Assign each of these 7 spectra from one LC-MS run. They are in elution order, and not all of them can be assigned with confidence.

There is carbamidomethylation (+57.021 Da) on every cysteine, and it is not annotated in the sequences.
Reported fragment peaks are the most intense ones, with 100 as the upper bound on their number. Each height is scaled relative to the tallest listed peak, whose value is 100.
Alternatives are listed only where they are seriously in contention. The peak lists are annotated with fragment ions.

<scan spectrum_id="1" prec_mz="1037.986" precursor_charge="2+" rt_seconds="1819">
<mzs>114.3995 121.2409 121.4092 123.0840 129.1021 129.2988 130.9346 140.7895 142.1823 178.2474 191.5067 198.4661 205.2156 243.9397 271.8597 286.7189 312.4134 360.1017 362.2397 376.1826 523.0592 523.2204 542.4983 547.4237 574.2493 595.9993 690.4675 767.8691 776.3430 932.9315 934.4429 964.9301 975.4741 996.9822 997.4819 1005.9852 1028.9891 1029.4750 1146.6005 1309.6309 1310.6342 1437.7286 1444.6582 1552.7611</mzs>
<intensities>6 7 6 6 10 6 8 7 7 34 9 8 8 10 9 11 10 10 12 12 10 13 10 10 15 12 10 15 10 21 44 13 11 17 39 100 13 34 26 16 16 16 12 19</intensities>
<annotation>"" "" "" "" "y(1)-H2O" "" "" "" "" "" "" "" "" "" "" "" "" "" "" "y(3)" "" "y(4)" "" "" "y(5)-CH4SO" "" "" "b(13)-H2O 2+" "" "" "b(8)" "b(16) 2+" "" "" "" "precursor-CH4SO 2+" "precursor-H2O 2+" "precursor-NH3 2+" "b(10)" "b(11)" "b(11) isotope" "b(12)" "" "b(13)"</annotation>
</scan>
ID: RPGLMYTDLVM[Dioxidation]KDM[Oxidation]NDK, 0.40
Precursor neutral mass: 2073.957 Da

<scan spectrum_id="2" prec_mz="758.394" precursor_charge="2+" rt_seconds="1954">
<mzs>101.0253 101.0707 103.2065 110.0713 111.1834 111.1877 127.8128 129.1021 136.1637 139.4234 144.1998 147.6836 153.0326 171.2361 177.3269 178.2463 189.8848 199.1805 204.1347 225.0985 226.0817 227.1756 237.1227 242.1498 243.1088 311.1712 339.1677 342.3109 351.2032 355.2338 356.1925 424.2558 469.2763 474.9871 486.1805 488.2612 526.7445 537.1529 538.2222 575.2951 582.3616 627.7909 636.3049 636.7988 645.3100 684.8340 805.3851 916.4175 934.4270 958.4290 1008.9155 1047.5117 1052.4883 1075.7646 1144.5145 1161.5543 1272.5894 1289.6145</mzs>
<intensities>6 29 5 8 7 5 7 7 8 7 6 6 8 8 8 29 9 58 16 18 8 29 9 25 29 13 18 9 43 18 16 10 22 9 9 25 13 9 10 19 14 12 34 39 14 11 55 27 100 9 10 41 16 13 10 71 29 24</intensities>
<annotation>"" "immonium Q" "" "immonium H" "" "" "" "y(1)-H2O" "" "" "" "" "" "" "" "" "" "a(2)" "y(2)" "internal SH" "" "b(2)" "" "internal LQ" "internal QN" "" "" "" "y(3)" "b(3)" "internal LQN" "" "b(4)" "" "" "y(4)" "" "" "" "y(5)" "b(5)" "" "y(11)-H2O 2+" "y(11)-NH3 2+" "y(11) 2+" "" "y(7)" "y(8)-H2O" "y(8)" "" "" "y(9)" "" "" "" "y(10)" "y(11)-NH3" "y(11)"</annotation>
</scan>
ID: LLQNIESE[Methyl]SHFGK, 0.85
Calculated mass: 1514.7729 Da
Precursor neutral mass: 1514.773 Da

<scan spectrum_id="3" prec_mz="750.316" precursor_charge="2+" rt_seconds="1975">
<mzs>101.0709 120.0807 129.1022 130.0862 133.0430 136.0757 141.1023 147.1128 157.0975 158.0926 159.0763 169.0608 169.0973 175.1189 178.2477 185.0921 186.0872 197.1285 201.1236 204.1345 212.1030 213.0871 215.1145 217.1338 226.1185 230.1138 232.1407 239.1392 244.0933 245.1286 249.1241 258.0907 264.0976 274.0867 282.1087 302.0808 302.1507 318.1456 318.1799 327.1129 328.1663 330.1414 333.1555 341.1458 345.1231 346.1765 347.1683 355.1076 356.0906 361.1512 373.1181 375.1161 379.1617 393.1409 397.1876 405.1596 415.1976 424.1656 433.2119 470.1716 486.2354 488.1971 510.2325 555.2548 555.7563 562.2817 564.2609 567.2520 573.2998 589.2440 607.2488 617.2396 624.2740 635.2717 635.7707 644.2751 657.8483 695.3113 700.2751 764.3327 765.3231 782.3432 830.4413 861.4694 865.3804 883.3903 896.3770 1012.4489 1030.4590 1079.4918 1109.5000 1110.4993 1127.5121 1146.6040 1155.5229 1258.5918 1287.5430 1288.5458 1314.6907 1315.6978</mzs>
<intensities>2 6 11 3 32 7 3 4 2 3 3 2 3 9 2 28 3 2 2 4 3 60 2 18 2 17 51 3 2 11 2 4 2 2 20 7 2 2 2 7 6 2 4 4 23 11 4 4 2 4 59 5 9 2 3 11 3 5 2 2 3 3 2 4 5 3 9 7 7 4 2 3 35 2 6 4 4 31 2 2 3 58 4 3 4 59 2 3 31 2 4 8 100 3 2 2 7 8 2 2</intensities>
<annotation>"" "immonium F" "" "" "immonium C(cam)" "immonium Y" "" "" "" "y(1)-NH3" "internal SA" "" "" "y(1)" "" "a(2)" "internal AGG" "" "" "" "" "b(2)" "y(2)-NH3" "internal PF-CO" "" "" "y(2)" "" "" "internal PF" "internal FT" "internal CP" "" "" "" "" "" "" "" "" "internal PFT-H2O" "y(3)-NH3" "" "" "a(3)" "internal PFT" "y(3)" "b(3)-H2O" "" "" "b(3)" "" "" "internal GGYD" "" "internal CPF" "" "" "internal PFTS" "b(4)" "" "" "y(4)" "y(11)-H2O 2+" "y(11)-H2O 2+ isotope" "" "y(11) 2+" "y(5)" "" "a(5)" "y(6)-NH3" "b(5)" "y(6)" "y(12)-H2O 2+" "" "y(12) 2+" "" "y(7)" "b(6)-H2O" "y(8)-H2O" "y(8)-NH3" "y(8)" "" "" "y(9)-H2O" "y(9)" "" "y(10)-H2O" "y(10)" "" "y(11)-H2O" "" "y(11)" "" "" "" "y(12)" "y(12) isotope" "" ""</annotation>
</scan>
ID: [Delta:H(2)C(2)]-ADCPFTSAGGYDGR, 0.85
Calculated mass: 1498.6147 Da
Precursor neutral mass: 1498.617 Da

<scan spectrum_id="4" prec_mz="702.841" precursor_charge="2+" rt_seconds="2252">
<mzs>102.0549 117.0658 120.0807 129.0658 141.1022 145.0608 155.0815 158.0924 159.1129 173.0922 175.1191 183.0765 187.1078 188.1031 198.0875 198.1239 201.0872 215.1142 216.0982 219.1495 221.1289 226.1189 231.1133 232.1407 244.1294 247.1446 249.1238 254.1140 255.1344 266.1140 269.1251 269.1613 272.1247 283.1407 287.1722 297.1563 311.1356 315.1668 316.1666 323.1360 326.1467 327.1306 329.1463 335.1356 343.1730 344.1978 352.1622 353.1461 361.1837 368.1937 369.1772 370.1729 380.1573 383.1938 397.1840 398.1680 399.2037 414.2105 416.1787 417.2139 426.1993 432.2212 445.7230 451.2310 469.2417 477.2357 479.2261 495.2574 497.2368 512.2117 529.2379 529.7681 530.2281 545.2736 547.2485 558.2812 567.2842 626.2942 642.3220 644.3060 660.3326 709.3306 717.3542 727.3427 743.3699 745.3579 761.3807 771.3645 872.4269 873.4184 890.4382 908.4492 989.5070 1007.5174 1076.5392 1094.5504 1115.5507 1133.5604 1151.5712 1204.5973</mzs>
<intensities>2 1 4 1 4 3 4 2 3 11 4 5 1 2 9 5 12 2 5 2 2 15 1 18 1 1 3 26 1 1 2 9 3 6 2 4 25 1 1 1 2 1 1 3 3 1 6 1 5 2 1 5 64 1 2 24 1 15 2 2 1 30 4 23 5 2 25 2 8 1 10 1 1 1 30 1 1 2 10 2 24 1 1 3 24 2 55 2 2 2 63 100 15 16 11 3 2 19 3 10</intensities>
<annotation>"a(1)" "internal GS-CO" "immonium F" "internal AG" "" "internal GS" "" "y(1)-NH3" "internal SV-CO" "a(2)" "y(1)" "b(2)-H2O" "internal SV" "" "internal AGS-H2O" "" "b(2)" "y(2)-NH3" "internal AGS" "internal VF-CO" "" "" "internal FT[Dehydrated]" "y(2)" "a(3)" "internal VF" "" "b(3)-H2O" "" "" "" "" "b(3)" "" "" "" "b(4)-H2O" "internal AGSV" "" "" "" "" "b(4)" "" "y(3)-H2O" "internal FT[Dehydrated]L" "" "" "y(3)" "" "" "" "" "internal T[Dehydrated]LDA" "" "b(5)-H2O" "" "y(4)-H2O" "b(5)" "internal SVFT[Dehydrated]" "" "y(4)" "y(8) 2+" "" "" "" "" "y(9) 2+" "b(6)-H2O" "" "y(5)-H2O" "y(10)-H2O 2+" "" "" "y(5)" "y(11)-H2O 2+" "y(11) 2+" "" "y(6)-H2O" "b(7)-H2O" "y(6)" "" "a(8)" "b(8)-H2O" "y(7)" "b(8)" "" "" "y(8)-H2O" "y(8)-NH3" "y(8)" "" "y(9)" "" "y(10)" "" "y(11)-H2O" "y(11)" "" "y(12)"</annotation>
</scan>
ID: EAAGSVFT[Dehydrated]LDAEGR, 0.50; else EAAGS[Dehydrated]VFTLDAEGR, 0.15
The fragments leave the site open.
Precursor neutral mass: 1403.667 Da

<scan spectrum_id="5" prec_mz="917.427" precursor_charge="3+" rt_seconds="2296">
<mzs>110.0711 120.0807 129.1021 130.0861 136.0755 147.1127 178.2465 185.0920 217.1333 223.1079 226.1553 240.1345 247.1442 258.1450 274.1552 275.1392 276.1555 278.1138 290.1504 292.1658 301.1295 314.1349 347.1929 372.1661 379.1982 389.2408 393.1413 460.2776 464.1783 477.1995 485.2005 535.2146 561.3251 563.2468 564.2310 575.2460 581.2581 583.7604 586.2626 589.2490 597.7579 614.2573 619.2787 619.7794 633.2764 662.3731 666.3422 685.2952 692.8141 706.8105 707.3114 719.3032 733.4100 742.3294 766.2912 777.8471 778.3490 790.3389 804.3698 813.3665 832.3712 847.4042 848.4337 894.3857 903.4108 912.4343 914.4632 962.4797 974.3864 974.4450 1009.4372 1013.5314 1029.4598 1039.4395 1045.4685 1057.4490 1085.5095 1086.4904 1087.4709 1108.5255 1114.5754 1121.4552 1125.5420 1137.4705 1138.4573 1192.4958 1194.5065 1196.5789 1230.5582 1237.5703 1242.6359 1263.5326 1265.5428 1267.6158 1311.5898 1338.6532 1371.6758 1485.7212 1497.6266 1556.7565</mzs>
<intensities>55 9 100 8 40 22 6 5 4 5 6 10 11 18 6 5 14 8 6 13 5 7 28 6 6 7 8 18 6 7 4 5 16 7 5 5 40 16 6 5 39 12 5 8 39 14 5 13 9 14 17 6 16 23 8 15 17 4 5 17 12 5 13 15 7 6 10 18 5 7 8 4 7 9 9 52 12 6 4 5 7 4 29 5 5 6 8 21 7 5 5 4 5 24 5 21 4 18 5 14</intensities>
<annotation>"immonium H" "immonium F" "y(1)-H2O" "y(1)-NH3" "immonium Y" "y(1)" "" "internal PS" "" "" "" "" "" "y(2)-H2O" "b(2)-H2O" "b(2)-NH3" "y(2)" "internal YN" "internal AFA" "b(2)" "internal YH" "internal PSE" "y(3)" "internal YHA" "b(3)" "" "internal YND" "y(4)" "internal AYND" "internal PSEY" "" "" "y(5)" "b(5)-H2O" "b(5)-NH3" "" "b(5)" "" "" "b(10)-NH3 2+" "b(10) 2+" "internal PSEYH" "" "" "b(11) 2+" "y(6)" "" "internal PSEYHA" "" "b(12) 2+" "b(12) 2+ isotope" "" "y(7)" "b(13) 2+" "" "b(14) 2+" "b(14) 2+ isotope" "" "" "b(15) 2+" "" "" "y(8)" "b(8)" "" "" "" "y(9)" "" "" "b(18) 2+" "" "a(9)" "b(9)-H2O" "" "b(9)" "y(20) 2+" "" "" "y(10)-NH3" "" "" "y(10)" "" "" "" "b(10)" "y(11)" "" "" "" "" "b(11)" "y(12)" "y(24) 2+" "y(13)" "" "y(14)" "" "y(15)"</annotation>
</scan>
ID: KYSSDPSEYHAFAAAYNDATTIAEK, 0.99
Calculated mass: 2749.2508 Da
Precursor neutral mass: 2749.259 Da

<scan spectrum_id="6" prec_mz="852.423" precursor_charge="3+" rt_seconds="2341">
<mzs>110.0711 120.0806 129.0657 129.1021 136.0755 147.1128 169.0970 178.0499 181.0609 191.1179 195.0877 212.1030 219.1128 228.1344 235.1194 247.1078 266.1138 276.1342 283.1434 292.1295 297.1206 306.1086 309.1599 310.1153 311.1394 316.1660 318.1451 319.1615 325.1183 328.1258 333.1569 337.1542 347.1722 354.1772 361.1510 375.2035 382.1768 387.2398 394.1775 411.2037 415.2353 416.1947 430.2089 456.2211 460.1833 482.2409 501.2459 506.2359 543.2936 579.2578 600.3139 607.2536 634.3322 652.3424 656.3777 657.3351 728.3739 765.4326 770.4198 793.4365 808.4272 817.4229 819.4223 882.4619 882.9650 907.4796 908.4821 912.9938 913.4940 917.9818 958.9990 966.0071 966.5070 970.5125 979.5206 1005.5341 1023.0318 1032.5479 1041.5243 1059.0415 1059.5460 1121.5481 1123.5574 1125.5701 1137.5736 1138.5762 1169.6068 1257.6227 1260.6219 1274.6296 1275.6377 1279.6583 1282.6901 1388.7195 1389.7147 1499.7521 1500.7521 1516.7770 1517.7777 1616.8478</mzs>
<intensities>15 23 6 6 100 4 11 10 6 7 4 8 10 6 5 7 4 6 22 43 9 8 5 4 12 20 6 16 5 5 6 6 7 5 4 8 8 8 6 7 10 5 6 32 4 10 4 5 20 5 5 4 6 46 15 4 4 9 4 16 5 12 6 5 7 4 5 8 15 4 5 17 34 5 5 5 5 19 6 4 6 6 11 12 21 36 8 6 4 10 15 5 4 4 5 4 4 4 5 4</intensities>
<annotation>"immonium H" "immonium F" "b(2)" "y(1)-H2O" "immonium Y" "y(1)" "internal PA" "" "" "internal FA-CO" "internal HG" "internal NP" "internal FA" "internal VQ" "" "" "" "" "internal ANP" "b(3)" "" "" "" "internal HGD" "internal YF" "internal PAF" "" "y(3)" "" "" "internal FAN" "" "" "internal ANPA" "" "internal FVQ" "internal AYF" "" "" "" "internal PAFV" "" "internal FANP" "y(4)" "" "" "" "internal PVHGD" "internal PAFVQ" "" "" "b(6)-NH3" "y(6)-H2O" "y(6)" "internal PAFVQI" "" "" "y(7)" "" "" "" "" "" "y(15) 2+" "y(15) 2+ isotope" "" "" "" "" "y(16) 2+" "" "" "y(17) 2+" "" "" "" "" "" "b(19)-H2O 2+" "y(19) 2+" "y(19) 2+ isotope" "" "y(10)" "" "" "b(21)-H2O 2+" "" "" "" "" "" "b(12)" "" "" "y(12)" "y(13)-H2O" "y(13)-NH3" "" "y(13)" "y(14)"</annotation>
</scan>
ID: GAYFANPAFVQIH[Oxidation]PTCIPVHGDK, 0.50; else GAYFANPAFVQIHP[Oxidation]TCIPVHGDK, 0.25
The fragments leave the site open.
Precursor neutral mass: 2554.247 Da

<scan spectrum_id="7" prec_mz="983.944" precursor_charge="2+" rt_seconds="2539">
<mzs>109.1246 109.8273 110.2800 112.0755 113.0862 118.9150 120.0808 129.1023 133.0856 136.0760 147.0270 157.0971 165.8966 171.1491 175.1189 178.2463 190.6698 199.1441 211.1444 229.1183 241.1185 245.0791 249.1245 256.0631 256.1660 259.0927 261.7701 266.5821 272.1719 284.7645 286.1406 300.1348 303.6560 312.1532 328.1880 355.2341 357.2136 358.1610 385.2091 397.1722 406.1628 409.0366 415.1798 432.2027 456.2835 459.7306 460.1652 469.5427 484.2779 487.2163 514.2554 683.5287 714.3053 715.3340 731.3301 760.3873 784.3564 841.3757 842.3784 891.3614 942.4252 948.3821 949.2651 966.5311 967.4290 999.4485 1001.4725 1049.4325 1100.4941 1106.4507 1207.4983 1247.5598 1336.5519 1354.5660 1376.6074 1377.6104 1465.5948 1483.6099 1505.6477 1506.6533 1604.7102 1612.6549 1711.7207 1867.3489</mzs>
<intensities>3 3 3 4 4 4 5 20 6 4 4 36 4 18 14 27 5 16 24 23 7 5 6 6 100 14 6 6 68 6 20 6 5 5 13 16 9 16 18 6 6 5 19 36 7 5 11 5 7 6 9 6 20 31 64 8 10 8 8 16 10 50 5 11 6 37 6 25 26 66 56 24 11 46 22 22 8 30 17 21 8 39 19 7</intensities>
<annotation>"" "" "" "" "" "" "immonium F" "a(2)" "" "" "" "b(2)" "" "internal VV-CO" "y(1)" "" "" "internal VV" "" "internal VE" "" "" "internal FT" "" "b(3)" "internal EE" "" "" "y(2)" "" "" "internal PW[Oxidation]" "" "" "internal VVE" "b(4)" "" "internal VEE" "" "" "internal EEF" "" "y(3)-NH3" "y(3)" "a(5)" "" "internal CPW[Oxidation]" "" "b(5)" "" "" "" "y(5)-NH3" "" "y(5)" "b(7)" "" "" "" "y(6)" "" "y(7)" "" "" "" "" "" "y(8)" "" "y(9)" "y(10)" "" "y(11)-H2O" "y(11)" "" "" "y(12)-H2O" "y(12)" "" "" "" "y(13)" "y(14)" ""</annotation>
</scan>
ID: GVVVEEFTGTGCPW[Oxidation]CPR, 0.70
Precursor neutral mass: 1965.873 Da

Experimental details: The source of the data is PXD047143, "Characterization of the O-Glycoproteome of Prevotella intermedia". Sample organism: Prevotella intermedia ATCC 25611 = DSM 20706. Conditions of this sample: strain: ATCC 25611. Protease for the digest: trypsin. Instrument: Orbitrap Fusion Lumos.